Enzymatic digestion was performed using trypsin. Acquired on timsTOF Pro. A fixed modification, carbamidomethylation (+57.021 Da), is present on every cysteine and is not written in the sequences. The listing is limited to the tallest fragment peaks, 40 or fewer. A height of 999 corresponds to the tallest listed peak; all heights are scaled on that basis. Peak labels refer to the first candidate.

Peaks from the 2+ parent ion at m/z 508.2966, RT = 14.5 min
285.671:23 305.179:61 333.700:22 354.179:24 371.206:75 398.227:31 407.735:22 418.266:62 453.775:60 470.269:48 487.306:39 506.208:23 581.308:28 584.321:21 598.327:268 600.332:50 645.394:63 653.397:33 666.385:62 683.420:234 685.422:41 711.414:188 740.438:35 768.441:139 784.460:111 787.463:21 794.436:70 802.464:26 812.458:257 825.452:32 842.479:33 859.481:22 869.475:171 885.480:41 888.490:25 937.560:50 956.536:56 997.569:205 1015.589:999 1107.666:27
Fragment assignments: 305.179 y3 +TGK | 418.266 y4 +I | 645.394 y6 +VQ | 859.481 y8 +VD | 371.206 b3 +RVD | 470.269 b4 +V | 598.327 b5 +Q | 711.414 b6 +I | 812.458 b7 +T | 869.475 b8 +G | 354.179 b3-NH3 | 581.308 b5-NH3 | 794.436 b7-H2O | 398.227 b7-NH3++ | 683.420 a6 | 784.460 a7 | 1015.589 precursor
Ranked matches:
1. RVDVQITGK, 0.99
Modified residues: none
Elemental formula: C43H78N14O14
Calculated mass: 1014.5822 Da
Explained intensity: 71%
Backbone bonds with an ion: 7 of 8
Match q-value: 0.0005
Measured neutral mass: 1014.579 Da